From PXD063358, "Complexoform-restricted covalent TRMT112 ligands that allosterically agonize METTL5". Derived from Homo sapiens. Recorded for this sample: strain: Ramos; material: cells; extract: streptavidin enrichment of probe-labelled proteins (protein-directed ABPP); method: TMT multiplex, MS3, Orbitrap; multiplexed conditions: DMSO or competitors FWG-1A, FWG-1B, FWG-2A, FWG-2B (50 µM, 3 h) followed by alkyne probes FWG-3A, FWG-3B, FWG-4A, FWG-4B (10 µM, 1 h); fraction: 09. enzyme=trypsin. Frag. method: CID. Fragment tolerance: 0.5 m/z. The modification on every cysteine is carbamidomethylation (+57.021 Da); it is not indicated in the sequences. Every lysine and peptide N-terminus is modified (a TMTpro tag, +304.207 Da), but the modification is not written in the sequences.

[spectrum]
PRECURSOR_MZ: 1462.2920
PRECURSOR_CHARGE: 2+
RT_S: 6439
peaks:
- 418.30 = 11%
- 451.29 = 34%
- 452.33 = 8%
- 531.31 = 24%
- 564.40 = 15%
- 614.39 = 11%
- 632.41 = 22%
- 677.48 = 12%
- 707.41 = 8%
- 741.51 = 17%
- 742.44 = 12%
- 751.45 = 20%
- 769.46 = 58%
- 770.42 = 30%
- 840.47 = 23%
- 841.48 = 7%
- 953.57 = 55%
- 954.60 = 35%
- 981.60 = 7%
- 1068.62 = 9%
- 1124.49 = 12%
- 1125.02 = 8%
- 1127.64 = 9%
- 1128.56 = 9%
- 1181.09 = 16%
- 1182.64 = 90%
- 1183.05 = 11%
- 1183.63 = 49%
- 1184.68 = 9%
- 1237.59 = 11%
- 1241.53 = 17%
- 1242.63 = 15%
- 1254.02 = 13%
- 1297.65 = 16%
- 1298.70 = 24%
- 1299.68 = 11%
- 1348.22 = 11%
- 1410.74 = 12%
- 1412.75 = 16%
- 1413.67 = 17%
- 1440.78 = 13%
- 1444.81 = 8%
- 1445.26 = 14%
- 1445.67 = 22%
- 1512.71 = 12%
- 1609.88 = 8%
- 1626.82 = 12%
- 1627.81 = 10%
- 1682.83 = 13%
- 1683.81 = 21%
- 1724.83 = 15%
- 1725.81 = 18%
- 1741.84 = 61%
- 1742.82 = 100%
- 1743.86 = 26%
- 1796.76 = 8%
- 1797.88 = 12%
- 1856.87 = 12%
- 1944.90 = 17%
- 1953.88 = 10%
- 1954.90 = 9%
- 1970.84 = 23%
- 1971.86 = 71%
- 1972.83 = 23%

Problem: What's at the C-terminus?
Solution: Lysine, symbol K.

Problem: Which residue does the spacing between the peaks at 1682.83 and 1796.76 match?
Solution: The step is 113.93; asparagine (N) has residue mass 114.04 and matches it.

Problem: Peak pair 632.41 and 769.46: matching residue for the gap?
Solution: The difference is 137.05, which corresponds to histidine (H), residue mass 137.06.

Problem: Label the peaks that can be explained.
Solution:
y7 1182.64
b13 1741.84
b4 769.46
y5 953.57
y5 M+1 954.60
y1 451.29
b4 M+1 770.42
b9 1298.70
b2 531.31
b15 1970.84
y4 840.47
b3 632.41
b4-18 751.45
b13-17 M+1 1725.81
b10 M+1 1413.67
a4 741.51
b8 1241.53
y8 1297.65
b10 1412.75
b8 M+1 1242.63
y2 564.40
b13-17 1724.83
y12 1682.83
b12 1626.82
y3 677.48
y9 1410.74
b1 418.30
b9 M+1 1299.68
b3-18 614.39
b12 M+1 1627.81
b15-17 1953.88
y6 1068.62
b15-17 M+1 1954.90
b7 1127.64
y1 M+1 452.33
b12-17 1609.88
y13 1796.76
y4 M+1 841.48

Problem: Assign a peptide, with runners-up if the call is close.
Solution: IITHPNFNGNTLDNDIM(+31.99)LIK
Confidence: very likely, 90%
Other possibilities: none in contention

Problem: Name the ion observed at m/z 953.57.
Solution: m/z 953.57 is labelled y5, which refers to the last 5 residues (IMLIK), charge 1+.

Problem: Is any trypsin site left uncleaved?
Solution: Missed sites: 0.

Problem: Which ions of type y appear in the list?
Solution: y1, y2, y3, y4, y5, y6, y7, y8, y9, y12 and y13.